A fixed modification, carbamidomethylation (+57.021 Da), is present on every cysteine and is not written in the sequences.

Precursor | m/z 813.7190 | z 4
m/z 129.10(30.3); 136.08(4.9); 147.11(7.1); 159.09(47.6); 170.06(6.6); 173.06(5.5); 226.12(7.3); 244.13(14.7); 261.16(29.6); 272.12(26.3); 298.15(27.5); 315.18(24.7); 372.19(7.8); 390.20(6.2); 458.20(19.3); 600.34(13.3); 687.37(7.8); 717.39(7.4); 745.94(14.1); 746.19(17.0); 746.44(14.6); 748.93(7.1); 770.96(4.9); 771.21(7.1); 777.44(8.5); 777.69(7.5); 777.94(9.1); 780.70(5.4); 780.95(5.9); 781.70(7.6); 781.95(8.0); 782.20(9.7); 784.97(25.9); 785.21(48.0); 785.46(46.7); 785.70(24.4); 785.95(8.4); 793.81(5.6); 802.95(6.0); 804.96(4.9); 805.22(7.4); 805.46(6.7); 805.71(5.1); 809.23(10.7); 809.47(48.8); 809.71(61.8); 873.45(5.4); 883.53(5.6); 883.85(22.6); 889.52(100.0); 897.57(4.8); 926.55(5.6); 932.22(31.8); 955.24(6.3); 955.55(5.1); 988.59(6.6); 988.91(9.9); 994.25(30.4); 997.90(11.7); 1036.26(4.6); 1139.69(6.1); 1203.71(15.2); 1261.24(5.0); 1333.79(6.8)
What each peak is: 889.52 [y23+++], 809.71 [p-NH3++++ M+1], 809.47 [p-NH3++++], 159.09 [imm(W)], 932.22 [y24+++], 994.25 [y25+++], 129.10 [y1-H2O], 261.16 [y2], 272.12 [b3], 315.18 [internal-WK], 458.20 [b4], 746.19 [y25++++ M+1], 244.13 [a3], 746.44 [y25++++ M+2], 745.94 [y25++++], 600.34 [y5], 997.90 [b26+++], 372.19 [y3-H2O], 687.37 [y6], 147.11 [y1], 1333.79 [y23++], 390.20 [y3], 793.81 [b21+++], 173.06 [b2], 873.45 [y7]
Best match: DGVWKPTLVILRINRAATFVKWSPLENK
Certainty: probable, 90%
Mods: none | Share of listed intensity explained: 58% | Organism: Homo sapiens | Neutral mass: 3250.847 Da

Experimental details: The sample was prepared from Homo sapiens. Enzyme: trypsin. Precursors were fragmented using HCD.